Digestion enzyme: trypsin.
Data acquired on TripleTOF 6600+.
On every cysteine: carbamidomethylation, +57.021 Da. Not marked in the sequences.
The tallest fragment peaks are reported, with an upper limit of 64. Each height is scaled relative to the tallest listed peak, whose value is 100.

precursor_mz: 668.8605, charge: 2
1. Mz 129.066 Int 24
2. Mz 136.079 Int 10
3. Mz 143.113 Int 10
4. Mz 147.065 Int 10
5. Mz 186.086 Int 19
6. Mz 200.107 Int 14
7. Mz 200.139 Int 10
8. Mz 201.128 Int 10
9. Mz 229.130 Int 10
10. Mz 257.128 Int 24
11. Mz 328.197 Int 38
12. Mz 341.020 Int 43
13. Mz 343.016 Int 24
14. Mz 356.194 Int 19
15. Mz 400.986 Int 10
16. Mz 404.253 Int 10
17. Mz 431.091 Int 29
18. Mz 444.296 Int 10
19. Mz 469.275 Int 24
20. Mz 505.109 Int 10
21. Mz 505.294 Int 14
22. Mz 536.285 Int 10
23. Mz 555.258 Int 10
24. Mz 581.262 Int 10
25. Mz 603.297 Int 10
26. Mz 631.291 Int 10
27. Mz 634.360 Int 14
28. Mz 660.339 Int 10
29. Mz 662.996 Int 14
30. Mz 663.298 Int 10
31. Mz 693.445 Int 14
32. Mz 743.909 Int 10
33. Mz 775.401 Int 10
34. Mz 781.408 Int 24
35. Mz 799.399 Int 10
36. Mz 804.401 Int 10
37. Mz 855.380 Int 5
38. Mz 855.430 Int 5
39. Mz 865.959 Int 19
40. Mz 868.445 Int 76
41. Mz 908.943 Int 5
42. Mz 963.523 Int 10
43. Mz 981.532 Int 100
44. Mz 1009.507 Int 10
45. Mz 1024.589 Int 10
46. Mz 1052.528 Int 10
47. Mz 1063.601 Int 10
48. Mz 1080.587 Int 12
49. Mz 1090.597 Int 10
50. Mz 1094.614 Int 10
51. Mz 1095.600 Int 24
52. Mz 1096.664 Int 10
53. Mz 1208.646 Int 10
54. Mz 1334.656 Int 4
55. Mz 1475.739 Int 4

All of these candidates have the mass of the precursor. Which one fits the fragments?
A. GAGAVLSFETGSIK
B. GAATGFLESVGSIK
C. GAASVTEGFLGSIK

A
Matched b and y ions by option: 12 for A, 3 for B and 3 for C.

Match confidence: 99%
Fragment ions: y4 404.253, y5 +T 505.294, y7 +FE 781.408, y8 +S 868.445, y9 +L 981.532, y10 +V 1080.587, y12 +GA 1208.646, b2 +GA 129.066, b3 +G 186.086, b4 +A 257.128, b5 +V 356.194, b6 +L 469.275, y9-H2O 963.523, a4 229.130, a5 328.197, precursor-NH3^2 660.339